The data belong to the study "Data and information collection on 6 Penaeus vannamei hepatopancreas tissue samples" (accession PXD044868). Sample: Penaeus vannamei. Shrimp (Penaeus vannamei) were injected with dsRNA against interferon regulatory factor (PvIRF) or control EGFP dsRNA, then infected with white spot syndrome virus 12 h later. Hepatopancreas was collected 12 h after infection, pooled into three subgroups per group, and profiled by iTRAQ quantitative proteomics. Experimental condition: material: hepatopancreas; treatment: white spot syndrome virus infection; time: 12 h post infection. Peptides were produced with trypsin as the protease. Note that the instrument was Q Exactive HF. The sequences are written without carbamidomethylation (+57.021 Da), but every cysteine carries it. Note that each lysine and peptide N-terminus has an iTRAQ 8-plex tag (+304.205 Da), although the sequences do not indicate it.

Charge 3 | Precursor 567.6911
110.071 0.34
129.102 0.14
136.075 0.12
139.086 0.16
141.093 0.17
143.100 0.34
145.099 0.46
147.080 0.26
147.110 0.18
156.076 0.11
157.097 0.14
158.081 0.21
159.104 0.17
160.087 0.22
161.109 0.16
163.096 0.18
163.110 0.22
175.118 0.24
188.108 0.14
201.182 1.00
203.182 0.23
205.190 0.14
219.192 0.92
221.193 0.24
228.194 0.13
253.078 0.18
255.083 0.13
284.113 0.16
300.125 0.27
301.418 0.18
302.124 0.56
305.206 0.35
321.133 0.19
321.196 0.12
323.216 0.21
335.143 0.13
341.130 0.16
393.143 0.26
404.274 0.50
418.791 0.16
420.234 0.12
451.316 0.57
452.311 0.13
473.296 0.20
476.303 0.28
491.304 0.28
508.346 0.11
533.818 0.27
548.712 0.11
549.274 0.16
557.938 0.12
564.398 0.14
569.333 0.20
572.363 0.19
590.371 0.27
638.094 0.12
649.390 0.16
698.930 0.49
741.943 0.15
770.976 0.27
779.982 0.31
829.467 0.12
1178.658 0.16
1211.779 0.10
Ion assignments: b1 (404.27); b2++ (418.79); y1 (451.32); b3++ (476.30); b4++ (533.82); y2 (564.40); b5++ (569.33); y6++ (649.39)
First choice: VKDDALK (0.98)
Molecular formula: C55[13C]21H133N18[15N]3O21
Monoisotopic mass: 1700.0600 Da
Precursor error: -5.0 ppm
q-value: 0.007
Taxon: Penaeus vannamei
Order not fixed by the main ion series: none